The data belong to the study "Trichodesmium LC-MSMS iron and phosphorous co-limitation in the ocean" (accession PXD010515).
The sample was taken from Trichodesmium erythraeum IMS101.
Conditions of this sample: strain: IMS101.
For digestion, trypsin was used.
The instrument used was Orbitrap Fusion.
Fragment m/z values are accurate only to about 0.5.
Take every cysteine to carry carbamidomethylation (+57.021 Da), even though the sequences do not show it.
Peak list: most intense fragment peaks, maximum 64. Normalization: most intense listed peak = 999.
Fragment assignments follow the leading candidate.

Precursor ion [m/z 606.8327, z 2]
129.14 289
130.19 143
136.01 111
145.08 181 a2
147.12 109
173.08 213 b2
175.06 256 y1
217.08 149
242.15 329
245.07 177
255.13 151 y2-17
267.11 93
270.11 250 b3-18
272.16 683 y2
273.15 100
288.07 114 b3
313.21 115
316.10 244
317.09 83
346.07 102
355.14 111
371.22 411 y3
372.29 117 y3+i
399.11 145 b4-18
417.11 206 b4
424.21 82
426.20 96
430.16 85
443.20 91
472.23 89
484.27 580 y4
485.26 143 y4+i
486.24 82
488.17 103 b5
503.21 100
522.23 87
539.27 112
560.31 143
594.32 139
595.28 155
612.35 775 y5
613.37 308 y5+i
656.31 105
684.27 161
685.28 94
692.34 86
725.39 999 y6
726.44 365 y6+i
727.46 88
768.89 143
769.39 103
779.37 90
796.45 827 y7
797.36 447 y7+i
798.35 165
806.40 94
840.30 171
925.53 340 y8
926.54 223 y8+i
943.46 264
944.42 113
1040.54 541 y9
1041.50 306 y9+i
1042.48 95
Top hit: ATDEALQIVPR
Est. probability: 99%
Competing matches: none close
Formula: C52H89N15O18
Calculated monoisotopic mass: 1211.6510 Da
Intensity explained: 63%
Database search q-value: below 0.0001
Protein: Phosphate transport system permease protein PstA (Tery_3539, Q10YP8)
Residues: 170-180
Taxon: Trichodesmium erythraeum
Residues whose order the peaks leave open: A1-T2